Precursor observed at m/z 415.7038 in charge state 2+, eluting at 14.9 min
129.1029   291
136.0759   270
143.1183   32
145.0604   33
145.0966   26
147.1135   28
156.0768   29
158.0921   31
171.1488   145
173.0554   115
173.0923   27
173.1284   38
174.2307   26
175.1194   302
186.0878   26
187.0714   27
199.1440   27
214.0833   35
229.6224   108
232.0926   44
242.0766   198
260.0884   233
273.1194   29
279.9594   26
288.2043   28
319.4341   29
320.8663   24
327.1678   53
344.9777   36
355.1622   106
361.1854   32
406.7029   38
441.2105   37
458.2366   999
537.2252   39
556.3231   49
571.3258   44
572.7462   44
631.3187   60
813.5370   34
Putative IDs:
1) DGSIPADR [99%]
PTMs: none
Monoisotopic mass: 829.3930 Da
Mass error: +0.1 ppm
Matched intensity: 63%
Bonds covered: 5 of 7
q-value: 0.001
Taxon: Dictyostelium discoideum
Measured neutral mass: 829.393 Da
Order not shown by the fragments: D1-G2, A6-D7
Ion assignments:
| m/z | ion |
|---|---|
| 175.1194 | y1 |
| 361.1854 | y3 |
| 458.2366 | y4 |
| 229.6224 | y4(2+) |
| 571.3258 | y5 |
| 173.0554 | b2 |
| 260.0884 | b3 |
| 158.0921 | y1-NH3 |
| 273.1194 | y2-NH3 |
| 441.2105 | y4-NH3 |
| 242.0766 | b3-H2O |
| 355.1622 | b4-H2O |
| 145.0604 | a2 |
| 232.0926 | a3 |
| 406.7029 | precursor-H2O(2+) |
| 187.0714 | int(AD) |

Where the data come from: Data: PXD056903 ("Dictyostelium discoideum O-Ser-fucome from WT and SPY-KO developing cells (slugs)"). Species sampled: Dictyostelium discoideum. Conditions of this sample: strain: AX3; genotype: wild type; treatment: immunoprecipitation with anti-O-Ser-fucose antibody; extract: anti-FOS immunoprecipitate. The protein sample was treated with trypsin for digestion. Instrument: Q Exactive Plus; fragmentation: HCD.